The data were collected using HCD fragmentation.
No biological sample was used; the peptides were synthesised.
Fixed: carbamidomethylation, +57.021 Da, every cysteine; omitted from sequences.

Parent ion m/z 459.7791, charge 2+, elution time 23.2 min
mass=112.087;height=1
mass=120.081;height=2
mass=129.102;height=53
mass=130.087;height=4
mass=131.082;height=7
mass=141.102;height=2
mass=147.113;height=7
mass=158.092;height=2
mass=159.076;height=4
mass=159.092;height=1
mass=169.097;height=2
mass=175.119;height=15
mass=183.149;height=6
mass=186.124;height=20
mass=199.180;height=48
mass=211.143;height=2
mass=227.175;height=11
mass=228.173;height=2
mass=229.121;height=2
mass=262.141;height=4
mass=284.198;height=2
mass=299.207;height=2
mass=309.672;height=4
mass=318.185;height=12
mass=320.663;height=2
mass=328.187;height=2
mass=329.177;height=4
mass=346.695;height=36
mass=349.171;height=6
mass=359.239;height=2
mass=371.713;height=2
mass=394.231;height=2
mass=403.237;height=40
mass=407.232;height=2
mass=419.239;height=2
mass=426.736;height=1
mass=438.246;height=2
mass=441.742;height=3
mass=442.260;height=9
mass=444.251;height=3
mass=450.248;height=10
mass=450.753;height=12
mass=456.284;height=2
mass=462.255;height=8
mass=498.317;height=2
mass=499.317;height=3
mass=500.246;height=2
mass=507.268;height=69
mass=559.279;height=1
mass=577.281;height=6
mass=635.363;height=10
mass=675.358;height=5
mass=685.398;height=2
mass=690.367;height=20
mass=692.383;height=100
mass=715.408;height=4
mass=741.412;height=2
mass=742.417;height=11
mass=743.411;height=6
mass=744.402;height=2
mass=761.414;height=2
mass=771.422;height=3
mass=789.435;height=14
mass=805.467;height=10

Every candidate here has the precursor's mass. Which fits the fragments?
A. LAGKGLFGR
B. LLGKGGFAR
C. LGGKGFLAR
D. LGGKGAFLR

Candidate B. Count the b and y ions that match: 3 for A, 11 for B, 4 for C and 3 for D.

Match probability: 99%
Fragment matches: R-NH3 immonium at 112.087, F immonium at 120.081, y1-NH3 at 158.092, y1 at 175.119, int(GK) at 186.124, a2 at 199.180, b2 at 227.175, b3 at 284.198, int(LGK) at 299.207, y6-NH3++ at 309.672, y6++ at 318.185, y7++ at 346.695, y8++ at 403.237, y4 at 450.248, y5 at 507.268, y6 at 635.363, y7-NH3 at 675.358, y7 at 692.383, y8 at 805.467